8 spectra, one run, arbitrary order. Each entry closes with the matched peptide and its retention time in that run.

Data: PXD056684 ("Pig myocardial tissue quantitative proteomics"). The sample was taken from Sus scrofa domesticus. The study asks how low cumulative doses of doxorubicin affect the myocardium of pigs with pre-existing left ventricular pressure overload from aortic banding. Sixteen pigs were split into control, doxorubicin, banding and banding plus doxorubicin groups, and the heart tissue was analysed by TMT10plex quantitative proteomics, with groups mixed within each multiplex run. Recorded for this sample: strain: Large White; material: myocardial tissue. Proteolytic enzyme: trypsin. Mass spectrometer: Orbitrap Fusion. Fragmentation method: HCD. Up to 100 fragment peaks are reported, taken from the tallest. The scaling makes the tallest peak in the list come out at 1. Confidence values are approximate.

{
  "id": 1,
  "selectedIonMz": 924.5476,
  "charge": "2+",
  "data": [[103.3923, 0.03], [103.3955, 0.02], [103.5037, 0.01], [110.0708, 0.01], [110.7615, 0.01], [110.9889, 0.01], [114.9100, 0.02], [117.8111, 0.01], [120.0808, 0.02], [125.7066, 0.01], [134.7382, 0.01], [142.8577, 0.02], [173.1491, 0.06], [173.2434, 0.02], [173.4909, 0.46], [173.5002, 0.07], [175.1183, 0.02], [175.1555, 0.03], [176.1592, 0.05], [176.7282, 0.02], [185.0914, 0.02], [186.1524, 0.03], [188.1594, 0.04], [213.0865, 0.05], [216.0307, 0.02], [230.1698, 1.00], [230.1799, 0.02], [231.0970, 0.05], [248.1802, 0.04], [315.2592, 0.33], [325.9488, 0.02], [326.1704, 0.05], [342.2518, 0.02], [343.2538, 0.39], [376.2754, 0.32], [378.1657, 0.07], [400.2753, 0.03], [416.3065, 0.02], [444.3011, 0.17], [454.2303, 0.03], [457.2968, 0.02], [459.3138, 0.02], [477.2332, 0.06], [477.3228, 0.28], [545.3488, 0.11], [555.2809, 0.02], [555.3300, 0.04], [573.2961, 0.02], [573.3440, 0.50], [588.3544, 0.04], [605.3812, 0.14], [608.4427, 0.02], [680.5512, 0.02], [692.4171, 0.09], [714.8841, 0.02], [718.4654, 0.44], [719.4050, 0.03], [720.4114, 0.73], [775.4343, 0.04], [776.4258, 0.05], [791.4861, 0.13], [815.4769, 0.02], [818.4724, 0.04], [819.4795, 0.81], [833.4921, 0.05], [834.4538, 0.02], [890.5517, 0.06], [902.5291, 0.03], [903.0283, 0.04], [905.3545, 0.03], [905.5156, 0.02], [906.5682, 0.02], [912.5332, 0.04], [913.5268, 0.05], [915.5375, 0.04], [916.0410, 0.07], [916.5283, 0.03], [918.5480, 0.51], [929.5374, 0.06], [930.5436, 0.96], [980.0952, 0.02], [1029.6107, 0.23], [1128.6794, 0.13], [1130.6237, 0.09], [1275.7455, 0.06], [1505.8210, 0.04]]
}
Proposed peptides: {"[TMT6plex]-ITEFVVPDLQTK[TMT6plex]": 0.99}
Fragment ions:
120.0808: imm(F)
185.0914: int(PD-CO)
213.0865: int(PD)
230.1698: intact tag
231.0970: int(TE)
315.2592: a1
326.1704: int(PDL)
343.2538: b1
376.2754: y1
378.1657: int(TEF)
416.3065: a2
444.3011: b2
454.2303: int(PDLQ)
459.3138: y2-H2O
477.2332: int(TEFV)
477.3228: y2
545.3488: a3
555.3300: b3-H2O
573.3440: b3
588.3544: y3-NH3
605.3812: y3
692.4171: a4
718.4654: y4
720.4114: b4
791.4861: a5
815.4769: y5-H2O
819.4795: b5
833.4921: y5
890.5517: a6
912.5332: y6-H2O
915.5375: parent-H2O++
916.0410: parent-NH3++
918.5480: b6
930.5436: y6
1029.6107: y7
1128.6794: y8
1130.6237: b8
1275.7455: y9
RT: 193.4 min

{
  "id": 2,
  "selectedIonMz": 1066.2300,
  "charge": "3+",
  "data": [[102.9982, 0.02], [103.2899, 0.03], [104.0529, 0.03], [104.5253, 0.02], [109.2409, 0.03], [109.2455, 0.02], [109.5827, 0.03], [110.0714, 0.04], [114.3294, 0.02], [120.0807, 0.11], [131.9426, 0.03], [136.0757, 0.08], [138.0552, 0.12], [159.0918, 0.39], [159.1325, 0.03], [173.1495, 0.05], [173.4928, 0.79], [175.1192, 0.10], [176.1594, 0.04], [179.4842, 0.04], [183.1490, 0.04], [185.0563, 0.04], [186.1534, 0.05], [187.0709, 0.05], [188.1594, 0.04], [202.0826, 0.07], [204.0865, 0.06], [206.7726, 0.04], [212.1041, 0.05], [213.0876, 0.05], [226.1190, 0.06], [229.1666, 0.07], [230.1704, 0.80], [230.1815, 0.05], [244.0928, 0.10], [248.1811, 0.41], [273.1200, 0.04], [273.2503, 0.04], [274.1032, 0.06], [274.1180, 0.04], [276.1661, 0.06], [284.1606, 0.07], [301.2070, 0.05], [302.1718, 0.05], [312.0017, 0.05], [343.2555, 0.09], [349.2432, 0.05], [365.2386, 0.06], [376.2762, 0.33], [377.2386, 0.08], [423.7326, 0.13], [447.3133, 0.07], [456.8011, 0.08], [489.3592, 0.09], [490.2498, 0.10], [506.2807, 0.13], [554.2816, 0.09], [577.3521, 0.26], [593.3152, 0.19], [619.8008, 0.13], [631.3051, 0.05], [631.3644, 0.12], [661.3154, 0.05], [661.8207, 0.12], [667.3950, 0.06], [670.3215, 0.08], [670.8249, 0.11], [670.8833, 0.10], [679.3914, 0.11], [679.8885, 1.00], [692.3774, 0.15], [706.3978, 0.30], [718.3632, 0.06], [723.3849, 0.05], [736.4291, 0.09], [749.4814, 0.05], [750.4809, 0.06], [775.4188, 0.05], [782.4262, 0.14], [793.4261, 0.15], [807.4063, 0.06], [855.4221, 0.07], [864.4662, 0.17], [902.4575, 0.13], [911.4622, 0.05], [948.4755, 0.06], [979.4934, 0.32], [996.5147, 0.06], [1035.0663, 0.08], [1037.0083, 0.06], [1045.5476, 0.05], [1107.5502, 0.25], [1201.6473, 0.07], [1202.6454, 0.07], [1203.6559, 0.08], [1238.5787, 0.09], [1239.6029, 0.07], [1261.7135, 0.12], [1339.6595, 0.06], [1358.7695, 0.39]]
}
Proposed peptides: {"[TMT6plex]-FESISADQMTLSWLPPK[TMT6plex]DDGGSK[TMT6plex]": 0.99}
Fragment ions:
104.0529: imm(M)
120.0807: imm(F)
159.0918: imm(W)
187.0709: int(AD)
202.0826: int(GGS)
230.1704: intact tag
244.0928: int(DQ)
274.1032: int(SAD)
274.1180: int(SW)
284.1606: int(TLS-H2O)
302.1718: int(TLS)
349.2432: a1
376.2762: y1
377.2386: b1
506.2807: b2
577.3521: y4
593.3152: b3
631.3644: y8++
667.3950: int(PPK[TMT6plex]D)
670.8833: y9-H2O++
679.8885: y9++
692.3774: y5
706.3978: b4
736.4291: y10++
775.4188: b5-H2O
782.4262: int(PPK[TMT6plex]DD)
793.4261: b5
807.4063: y6
864.4662: b6
979.4934: b7
1107.5502: b8
1202.6454: y18++
1261.7135: y8
1358.7695: y9
RT: 206.2 min

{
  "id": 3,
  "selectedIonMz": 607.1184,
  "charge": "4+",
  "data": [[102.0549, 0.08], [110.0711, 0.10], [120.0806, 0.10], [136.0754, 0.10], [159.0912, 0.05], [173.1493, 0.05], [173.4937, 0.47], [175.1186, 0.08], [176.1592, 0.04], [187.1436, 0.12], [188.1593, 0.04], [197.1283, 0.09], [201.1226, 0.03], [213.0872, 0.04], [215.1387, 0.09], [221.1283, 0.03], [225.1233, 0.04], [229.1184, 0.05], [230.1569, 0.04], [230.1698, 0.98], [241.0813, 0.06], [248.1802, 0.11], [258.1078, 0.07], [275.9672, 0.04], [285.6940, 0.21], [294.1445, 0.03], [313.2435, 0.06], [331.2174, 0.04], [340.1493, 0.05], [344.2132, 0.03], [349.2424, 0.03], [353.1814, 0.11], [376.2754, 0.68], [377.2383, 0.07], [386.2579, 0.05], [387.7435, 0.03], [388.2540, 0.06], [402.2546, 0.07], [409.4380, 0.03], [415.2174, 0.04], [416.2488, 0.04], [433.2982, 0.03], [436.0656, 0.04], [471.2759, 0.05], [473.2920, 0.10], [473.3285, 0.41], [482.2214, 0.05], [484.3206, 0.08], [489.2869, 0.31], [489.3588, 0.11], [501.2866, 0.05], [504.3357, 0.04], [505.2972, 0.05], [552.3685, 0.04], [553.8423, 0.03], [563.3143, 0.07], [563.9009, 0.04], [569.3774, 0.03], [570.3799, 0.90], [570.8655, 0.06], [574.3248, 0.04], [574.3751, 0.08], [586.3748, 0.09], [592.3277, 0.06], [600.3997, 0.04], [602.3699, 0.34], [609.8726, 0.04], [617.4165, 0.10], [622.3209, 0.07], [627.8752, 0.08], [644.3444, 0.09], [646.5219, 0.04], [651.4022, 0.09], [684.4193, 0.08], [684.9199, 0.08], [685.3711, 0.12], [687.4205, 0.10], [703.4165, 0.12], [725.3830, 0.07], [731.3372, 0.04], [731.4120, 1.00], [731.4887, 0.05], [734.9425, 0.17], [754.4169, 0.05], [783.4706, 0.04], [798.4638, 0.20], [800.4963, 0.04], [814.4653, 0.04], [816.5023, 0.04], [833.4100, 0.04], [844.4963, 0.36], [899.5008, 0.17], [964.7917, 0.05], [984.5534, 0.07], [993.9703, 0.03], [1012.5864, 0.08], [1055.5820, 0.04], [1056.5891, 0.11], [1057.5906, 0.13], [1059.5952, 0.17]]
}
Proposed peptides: {"[TMT6plex]-TASIEIITLDK[TMT6plex]PDPPK[TMT6plex]": 0.99}
Fragment ions:
102.0549: imm(E)
187.1436: int(IT-CO)
197.1283: int(IT-H2O)
201.1226: int(SI)
213.0872: int(PD)
215.1387: int(IT)
229.1184: int(LD)
230.1698: intact tag
285.6940: y3++
331.2174: b1
376.2754: y1
402.2546: b2
471.2759: b3-H2O
473.2920: int(DK[TMT6plex])
473.3285: y2
489.2869: b3
552.3685: y3-H2O
570.3799: y3
574.3751: a4
586.3748: int(LDK[TMT6plex])
602.3699: b4
627.8752: y7++
684.4193: y8++
684.9199: y8++ 13C
685.3711: int(DK[TMT6plex]PD)
687.4205: int(TLDK[TMT6plex])
703.4165: a5
731.4120: b5
734.9425: y9++
816.5023: a6
844.4963: b6
RT: 142.3 min

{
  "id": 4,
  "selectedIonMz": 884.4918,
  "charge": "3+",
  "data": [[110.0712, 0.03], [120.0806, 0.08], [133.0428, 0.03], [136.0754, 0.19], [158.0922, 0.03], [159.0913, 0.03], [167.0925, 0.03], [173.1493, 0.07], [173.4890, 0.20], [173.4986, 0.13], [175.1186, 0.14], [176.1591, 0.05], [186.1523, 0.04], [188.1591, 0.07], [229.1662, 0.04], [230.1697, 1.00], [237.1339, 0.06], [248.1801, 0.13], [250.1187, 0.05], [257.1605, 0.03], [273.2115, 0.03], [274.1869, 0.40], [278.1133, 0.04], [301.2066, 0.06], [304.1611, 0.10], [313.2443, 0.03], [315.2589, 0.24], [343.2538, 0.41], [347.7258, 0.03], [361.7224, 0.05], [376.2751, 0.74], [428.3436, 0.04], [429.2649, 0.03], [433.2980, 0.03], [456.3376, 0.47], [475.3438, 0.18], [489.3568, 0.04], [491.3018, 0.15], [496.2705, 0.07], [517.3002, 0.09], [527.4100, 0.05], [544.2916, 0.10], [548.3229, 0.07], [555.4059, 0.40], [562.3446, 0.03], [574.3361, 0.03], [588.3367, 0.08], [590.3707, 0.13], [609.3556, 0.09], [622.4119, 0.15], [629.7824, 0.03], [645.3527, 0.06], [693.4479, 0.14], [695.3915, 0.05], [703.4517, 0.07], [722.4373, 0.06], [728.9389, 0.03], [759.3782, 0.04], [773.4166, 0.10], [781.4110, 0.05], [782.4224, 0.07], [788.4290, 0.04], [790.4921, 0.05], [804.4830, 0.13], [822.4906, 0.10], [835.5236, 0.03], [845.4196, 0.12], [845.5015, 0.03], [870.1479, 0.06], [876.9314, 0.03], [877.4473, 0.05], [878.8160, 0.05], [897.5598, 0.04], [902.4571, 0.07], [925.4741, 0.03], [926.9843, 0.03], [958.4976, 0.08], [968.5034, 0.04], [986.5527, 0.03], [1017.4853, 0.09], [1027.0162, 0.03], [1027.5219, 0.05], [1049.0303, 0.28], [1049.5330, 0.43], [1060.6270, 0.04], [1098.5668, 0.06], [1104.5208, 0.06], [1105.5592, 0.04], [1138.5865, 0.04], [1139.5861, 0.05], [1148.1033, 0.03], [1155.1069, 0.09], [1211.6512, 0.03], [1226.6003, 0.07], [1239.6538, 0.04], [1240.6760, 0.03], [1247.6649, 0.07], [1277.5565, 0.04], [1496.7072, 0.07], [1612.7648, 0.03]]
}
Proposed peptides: {"[TMT6plex]-ILVPSTGYPRPTATWSFGDK[TMT6plex]": 0.99}
Fragment ions:
120.0806: imm(F)
136.0754: imm(Y)
159.0913: imm(W)
230.1697: intact tag
315.2589: a1
343.2538: b1
376.2751: y1
428.3436: a2
456.3376: b2
491.3018: y2
527.4100: a3
548.3229: y3
555.4059: b3
695.3915: y4
782.4224: y5
878.8160: parent-NH3+++
897.5598: b7
968.5034: y6
1049.0303: y17++
1049.5330: y17++ 13C
1060.6270: b8
1098.5668: y18++
1155.1069: y19++
Probable co-eluting peptide: [TMT6plex]-AQDTAELFFEDVR (2+, m/z 885.45): y1 175.1186, y2 274.1869, b2 429.2649, b3 544.2916, b6 845.4196, y7 925.4741, b7 958.4976, y10 1226.6003, b11 1496.7072
RT: 171.0 min

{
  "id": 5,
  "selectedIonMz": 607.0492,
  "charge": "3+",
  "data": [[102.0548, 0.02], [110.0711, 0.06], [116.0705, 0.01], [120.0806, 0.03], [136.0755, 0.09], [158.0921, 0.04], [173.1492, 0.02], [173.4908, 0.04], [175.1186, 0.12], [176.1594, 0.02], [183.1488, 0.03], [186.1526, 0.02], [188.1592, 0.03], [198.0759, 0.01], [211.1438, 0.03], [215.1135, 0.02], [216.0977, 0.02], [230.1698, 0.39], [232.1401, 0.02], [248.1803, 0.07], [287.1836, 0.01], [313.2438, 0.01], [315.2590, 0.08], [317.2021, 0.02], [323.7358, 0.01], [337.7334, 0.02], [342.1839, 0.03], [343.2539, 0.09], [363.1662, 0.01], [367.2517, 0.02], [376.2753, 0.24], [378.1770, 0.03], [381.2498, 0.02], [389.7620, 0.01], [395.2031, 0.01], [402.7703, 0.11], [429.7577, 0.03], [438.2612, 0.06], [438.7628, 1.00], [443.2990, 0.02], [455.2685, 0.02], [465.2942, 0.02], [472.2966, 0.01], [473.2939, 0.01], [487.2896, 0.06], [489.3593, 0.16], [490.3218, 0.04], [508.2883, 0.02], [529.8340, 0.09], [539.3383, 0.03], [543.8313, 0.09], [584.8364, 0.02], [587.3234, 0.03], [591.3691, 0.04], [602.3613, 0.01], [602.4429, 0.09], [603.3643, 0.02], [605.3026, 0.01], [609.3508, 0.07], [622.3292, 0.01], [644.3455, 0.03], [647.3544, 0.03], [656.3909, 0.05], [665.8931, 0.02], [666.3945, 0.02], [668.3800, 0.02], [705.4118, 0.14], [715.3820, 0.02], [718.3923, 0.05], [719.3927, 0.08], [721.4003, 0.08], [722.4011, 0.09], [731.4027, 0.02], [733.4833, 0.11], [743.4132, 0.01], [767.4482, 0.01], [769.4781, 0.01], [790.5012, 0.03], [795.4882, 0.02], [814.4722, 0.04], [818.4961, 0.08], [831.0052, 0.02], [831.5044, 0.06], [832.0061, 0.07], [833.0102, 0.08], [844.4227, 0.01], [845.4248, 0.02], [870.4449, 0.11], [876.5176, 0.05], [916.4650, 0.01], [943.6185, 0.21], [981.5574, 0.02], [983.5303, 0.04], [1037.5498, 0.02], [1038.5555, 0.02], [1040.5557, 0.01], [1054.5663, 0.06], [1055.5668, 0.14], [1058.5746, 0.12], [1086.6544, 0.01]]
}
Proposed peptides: {"[TMT6plex]-SK[TMT6plex]SDPIMLLK[TMT6plex]": 0.99}
Fragment ions:
230.1698: intact tag
317.2021: b1
337.7334: b2++
342.1839: int(PIM)
376.2753: y1
381.2498: b3++
429.7577: b4-H2O++
438.7628: b4++
455.2685: int(PIML)
487.2896: b5++
489.3593: y2
543.8313: b6++
602.4429: y3
609.3508: b7++
665.8931: b8++
666.3945: b8++ 13C
733.4833: y4
876.5176: b4
943.6185: y6
1086.6544: b6
Probable co-eluting peptide: [TMT6plex]-IFTNLYGR (2+, m/z 606.85): y1 175.1186, y2 232.1401, y3 395.2031, b2 490.3218, y4 508.2883, b3 591.3691, y5 622.3292, b4 705.4118, b5 818.4961, y7 870.4449, b6 981.5574
RT: 111.4 min

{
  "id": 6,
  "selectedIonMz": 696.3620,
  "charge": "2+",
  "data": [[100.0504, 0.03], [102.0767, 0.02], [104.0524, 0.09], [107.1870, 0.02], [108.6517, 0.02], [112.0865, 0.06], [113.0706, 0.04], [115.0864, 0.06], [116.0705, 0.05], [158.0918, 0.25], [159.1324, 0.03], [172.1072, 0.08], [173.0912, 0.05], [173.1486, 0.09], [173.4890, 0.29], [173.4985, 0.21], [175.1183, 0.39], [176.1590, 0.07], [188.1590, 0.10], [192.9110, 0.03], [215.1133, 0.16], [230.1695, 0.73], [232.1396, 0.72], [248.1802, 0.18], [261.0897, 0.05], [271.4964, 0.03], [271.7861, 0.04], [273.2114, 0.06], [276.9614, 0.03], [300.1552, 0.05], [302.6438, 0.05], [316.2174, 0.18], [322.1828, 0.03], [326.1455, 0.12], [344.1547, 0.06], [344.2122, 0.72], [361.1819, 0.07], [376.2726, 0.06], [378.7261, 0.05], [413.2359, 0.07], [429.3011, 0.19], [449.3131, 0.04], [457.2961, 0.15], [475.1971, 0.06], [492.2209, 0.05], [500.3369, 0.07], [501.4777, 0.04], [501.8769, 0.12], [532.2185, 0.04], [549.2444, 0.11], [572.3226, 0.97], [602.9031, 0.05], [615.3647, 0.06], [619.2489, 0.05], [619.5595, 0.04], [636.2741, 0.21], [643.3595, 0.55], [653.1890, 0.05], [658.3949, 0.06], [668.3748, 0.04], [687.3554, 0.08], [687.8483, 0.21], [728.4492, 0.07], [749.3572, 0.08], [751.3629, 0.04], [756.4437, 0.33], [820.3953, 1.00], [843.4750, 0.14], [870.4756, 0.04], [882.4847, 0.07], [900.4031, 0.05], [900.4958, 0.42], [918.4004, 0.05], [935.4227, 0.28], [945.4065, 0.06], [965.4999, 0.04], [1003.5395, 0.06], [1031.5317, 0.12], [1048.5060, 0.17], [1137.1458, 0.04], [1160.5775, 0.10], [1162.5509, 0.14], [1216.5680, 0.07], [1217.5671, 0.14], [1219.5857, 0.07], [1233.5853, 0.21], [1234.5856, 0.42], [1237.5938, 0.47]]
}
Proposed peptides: {"[TMT6plex]-NIDALSGMEGR": 0.99}
Fragment ions:
104.0524: imm(M)
112.0865: imm(R-NH3)
158.0918: y1-NH3
175.1183: y1
215.1133: y2-NH3
230.1695: intact tag
232.1396: y2
261.0897: int(ME)
300.1552: int(IDA)
316.2174: a1
344.1547: y3-NH3
344.2122: b1
361.1819: y3
413.2359: int(IDAL)
429.3011: a2
457.2961: b2
475.1971: y4-NH3
492.2209: y4
532.2185: y5-NH3
549.2444: y5
572.3226: b3
615.3647: a4
619.2489: y6-NH3
636.2741: y6
643.3595: b4
687.3554: parent-H2O++
687.8483: parent-NH3++
728.4492: a5
749.3572: y7
756.4437: b5
820.3953: y8
843.4750: b6
882.4847: b7-H2O
900.4958: b7
918.4004: y9-NH3
935.4227: y9
1003.5395: a8
1031.5317: b8
1048.5060: y10
1160.5775: b9
RT: 80.8 min

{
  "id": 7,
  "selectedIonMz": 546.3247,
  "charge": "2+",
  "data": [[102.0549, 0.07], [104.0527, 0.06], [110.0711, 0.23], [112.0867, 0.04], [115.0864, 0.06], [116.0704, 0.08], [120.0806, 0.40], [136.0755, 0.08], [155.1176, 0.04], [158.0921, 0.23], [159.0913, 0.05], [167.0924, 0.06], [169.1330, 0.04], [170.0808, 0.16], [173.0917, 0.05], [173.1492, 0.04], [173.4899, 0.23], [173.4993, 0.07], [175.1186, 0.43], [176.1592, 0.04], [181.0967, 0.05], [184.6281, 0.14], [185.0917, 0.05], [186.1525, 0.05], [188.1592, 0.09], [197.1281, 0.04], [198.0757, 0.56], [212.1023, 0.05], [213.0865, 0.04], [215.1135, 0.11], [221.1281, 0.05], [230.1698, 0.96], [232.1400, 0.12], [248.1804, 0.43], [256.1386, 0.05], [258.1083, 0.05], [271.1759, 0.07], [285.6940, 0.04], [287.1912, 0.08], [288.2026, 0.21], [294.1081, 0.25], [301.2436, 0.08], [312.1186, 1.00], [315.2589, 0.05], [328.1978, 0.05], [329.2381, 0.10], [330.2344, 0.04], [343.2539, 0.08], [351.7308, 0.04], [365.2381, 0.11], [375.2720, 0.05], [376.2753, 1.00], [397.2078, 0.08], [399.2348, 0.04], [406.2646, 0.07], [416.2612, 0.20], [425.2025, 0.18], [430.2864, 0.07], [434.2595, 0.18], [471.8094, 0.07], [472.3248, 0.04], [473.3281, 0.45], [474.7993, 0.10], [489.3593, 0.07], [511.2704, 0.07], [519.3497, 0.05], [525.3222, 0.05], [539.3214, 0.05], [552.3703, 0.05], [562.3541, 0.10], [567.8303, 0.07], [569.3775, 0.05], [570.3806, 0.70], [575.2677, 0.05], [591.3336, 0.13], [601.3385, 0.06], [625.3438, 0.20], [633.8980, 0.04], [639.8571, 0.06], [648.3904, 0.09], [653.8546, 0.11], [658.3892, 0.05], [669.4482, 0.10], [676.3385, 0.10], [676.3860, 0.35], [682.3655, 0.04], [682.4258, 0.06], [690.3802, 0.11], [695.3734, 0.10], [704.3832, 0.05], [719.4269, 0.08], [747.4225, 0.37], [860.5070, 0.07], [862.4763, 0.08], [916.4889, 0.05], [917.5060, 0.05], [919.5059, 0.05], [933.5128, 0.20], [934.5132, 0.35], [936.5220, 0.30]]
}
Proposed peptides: {"[TMT6plex]-GFLEALGR": 0.99}
Fragment ions:
102.0549: imm(E)
112.0867: imm(R-NH3)
120.0806: imm(F)
158.0921: y1-NH3
175.1186: y1
215.1135: y2-NH3
230.1698: intact tag
232.1400: y2
287.1912: b1
328.1978: y3-NH3
399.2348: y4-NH3
406.2646: a2
416.2612: y4
434.2595: b2
519.3497: a3
648.3904: a4
658.3892: y6
676.3860: b4
719.4269: a5
747.4225: b5
860.5070: b6
RT: 116.5 min

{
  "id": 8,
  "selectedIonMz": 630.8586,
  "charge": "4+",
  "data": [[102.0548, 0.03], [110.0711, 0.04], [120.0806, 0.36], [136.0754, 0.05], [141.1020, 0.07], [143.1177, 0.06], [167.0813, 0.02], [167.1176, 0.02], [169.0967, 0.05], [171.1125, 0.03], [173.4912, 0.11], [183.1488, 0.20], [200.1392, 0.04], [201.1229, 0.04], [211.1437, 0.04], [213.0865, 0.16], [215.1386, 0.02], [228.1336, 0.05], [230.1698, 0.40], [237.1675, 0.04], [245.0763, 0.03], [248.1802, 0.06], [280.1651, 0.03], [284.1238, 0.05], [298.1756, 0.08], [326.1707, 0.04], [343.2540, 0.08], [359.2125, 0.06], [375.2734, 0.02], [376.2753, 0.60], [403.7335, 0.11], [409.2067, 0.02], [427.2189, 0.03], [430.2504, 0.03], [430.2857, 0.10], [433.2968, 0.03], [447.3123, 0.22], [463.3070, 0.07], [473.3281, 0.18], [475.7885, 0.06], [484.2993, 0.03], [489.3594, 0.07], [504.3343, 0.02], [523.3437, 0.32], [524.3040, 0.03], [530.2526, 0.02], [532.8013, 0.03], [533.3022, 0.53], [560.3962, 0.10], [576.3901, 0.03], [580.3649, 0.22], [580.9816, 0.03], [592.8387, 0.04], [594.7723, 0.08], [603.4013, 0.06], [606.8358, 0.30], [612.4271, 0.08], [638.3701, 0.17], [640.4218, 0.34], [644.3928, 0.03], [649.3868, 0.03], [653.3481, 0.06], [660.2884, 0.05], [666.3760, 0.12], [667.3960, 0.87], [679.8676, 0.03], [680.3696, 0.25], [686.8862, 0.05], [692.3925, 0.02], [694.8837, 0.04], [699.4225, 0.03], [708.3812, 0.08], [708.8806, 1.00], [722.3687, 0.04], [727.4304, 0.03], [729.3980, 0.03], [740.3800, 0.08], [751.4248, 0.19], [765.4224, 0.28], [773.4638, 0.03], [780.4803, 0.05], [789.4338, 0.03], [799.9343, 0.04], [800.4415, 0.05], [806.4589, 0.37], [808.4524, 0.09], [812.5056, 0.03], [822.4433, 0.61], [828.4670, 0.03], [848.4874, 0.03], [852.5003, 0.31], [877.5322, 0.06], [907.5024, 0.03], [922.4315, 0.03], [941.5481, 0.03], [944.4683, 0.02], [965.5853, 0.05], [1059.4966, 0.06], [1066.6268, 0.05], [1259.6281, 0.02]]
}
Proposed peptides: {"[TMT6plex]-EAYK[TMT6plex]DFFGINPISGFK[TMT6plex]": 0.99}
Fragment ions:
102.0548: imm(E)
120.0806: imm(F)
136.0754: imm(Y)
143.1177: int(GI-CO)
171.1125: int(GI)
183.1488: int(PI-CO)
200.1392: int(IN-CO)
201.1229: int(IS)
211.1437: int(PI)
228.1336: int(IN)
230.1698: intact tag
280.1651: int(PIS-H2O)
298.1756: int(PIS)
359.2125: b1
376.2753: y1
430.2504: b2
475.7885: b4++
523.3437: y2
533.3022: b5++
580.3649: y3
606.8358: b6++
649.3868: y4-H2O
667.3960: y4
680.3696: b7++
708.8806: b8++
765.4224: b9++
780.4803: y5
822.4433: b10++
877.5322: y6
RT: 207.3 min